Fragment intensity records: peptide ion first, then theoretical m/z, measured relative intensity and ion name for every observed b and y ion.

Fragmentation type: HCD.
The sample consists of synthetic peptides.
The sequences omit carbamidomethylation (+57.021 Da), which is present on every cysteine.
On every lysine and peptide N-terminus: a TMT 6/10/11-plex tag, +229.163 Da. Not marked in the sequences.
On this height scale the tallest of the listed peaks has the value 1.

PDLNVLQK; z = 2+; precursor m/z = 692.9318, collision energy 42
376.276:0.42 <y1>; 442.250:1.00 <b2>; 504.334:0.29 <y2>; 555.334:0.18 <b3>; 617.418:0.29 <y3>;
669.377:0.51 <b4>; 716.487:0.08 <y4>; 768.445:0.25 <b5>; 830.530:0.08 <y5>; 881.529:0.13 <b6>;
943.614:0.09 <y6>; 1009.588:0.04 <b7>; 1058.641:0.02 <y7>

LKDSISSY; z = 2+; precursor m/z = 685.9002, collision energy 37
182.081:0.21 <y1>; 269.113:0.15 <y2>; 343.254:0.17 <b1>; 451.789:1.00 <b4²⁺>; 508.331:0.44 <b5²⁺>;
551.847:0.58 <b6²⁺>; 595.363:0.23 <b7²⁺>; 700.512:0.04 <b2>; 815.539:0.21 <b3>; 902.571:0.23 <b4>;
1015.655:0.06 <b5>; 1028.546:0.19 <y7>; 1102.687:0.06 <b6>

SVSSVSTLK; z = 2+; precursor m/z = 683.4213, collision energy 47
317.202:1.00 <b1>; 376.276:0.88 <y1>; 416.271:0.30 <b2>; 489.360:0.30 <y2>; 503.303:0.39 <b3>;
590.335:0.63 <b4>; 677.440:0.28 <y4>; 689.403:0.18 <b5>; 776.435:0.24 <b6>; 863.540:0.08 <y6>

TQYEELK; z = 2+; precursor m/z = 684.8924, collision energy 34
331.218:0.69 <b1>; 376.276:1.00 <y1>; 459.276:0.55 <b2>; 489.360:0.73 <y2>; 618.402:0.51 <y3>;
622.340:0.34 <b3>; 747.445:0.41 <y4>; 751.382:0.45 <b4>; 880.425:0.58 <b5>; 910.508:0.43 <y5>;
993.509:0.29 <b6>; 1038.567:0.29 <y6>

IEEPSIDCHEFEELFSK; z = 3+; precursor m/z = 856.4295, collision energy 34
343.254:0.12 <b1>; 376.276:0.24 <y1>; 463.308:0.48 <y2>; 472.297:0.11 <b2>; 601.339:0.32 <b3>;
610.376:0.65 <y3>; 655.816:0.31 <b9²⁺>; 697.861:0.08 <y9²⁺>; 720.337:1.00 <b10²⁺>; 723.460:0.37 <y4>;
777.877:0.15 <y10²⁺>; 785.424:0.14 <b5>; 793.872:0.33 <b11²⁺>; 852.503:0.34 <y5>; 858.393:0.42 <b12²⁺>;
898.508:0.11 <b6>; 922.914:0.50 <b13²⁺>; 979.456:0.20 <b14²⁺>; 981.545:0.31 <y6>; 983.975:0.07 <y14²⁺>;
1013.535:0.55 <b7>; 1052.990:0.05 <b15²⁺>; 1128.614:0.54 <y7>; 1173.566:0.39 <b8>; 1257.656:0.23 <y8>

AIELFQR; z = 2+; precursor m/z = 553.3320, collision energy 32
175.119:1.00 <y1>; 301.207:0.30 <b1>; 303.178:0.06 <y2>; 414.291:0.23 <b2>; 450.246:0.06 <y3>;
543.334:0.77 <b3>; 563.330:0.40 <y4>; 656.418:0.99 <b4>; 692.373:0.19 <y5>; 803.486:0.59 <b5>;
805.457:0.29 <y6>; 931.545:0.39 <b6>

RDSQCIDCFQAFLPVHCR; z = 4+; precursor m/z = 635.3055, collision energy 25
175.119:0.02 <y1>; 236.608:0.02 <y3²⁺>; 334.668:0.33 <y5²⁺>; 391.211:0.08 <y6²⁺>; 438.713:0.01 <b5²⁺>;
464.745:0.03 <y7²⁺>; 472.209:0.07 <y3>; 495.255:0.02 <b6²⁺>; 500.263:0.02 <y8²⁺>; 552.769:0.09 <b7²⁺>;
571.277:0.04 <y4>; 632.784:0.35 <b8²⁺>; 668.330:1.00 <y5>; 706.318:0.20 <b9²⁺>; 770.348:0.30 <b10²⁺>;
781.414:0.14 <y6>; 805.866:0.82 <b11²⁺>; 879.401:0.57 <b12²⁺>; 928.482:0.10 <y7>; 935.943:0.16 <b13²⁺>;
999.519:0.07 <y8>; 1034.003:0.01 <b15²⁺>

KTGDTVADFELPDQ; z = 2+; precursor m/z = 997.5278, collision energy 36
147.076:0.17 <y1>; 262.103:0.27 <y2>; 359.156:0.46 <y3>; 472.240:0.06 <y4>; 566.342:0.10 <b7²⁺>;
587.428:0.09 <b1>; 623.856:1.00 <b8²⁺>; 688.476:0.03 <b2>; 697.390:0.21 <b9²⁺>; 745.497:0.01 <b3>;
761.911:0.34 <b10²⁺>; 818.453:0.03 <b11²⁺>; 860.524:0.15 <b4>; 961.572:0.05 <b5>; 1060.640:0.05 <b6>;
1131.677:0.03 <b7>; 1246.704:0.14 <b8>; 1393.773:0.03 <b9>; 1522.815:0.07 <b10>; 1635.899:0.01 <b11>

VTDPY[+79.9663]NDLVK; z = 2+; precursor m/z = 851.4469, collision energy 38
329.239:0.27 <b1>; 376.276:0.44 <y1>; 430.286:0.12 <b2>; 475.344:0.14 <y2>; 545.313:1.00 <b3>;
579.294:0.03 <y7²⁺>; 588.428:0.23 <y3>; 642.366:0.01 <b4>; 703.455:0.04 <y4>; 817.498:0.03 <y5>;
999.439:0.01 <b6>; 1114.466:0.06 <b7>; 1157.581:0.20 <y7>; 1227.550:0.01 <b8>; 1272.607:0.01 <y8>;
1326.618:0.02 <b9>; 1373.655:0.02 <y9>

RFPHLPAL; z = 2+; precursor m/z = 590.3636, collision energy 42
132.102:0.04 <y1>; 203.139:0.16 <y2>; 300.192:0.55 <y3>; 384.229:1.00 <b4²⁺>; 386.271:0.26 <b1>;
413.276:0.03 <y4>; 440.771:0.20 <b5²⁺>; 489.298:0.15 <b6²⁺>; 524.816:0.04 <b7²⁺>; 533.340:0.11 <b2>;
630.393:0.14 <b3>; 767.451:0.49 <b4>; 880.535:0.10 <b5>

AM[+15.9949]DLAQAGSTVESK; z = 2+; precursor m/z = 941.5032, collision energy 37
301.207:0.53 <b1>; 376.276:0.55 <y1>; 448.243:0.07 <b2>; 463.308:1.00 <y2>; 563.270:0.48 <b3>;
592.350:0.59 <y3>; 676.354:0.19 <b4>; 691.419:0.29 <y4>; 747.391:0.17 <b5>; 792.466:0.28 <y5>;
875.449:0.14 <b6>; 879.498:0.21 <y6>; 936.520:0.57 <y7>; 946.487:0.09 <b7>; 1003.508:0.03 <b8>;
1007.557:0.53 <y8>; 1090.540:0.03 <b9>; 1135.616:0.24 <y9>; 1191.588:0.03 <b10>; 1206.653:0.26 <y10>;
1319.737:0.22 <y11>; 1419.699:0.03 <b12>; 1434.764:0.09 <y12>

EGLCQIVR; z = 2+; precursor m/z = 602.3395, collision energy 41
175.119:1.00 <y1>; 274.187:0.13 <y2>; 359.213:0.23 <b1>; 387.271:0.09 <y3>; 416.234:0.36 <b2>;
515.330:0.07 <y4>; 529.318:0.85 <b3>; 675.361:0.10 <y5>; 689.349:0.59 <b4>; 788.445:0.04 <y6>;
817.408:0.81 <b5>; 845.466:0.45 <y7>; 930.492:0.18 <b6>

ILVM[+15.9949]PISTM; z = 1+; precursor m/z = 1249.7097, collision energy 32
338.138:0.02 <y3>; 343.254:0.33 <b1>; 456.338:0.63 <b2>; 548.275:0.15 <y5>; 555.407:1.00 <b3>;
695.310:0.04 <y6>; 702.442:0.57 <b4>; 799.495:0.03 <b5>; 912.579:0.12 <b6>; 999.611:0.06 <b7>;
1100.659:0.02 <b8>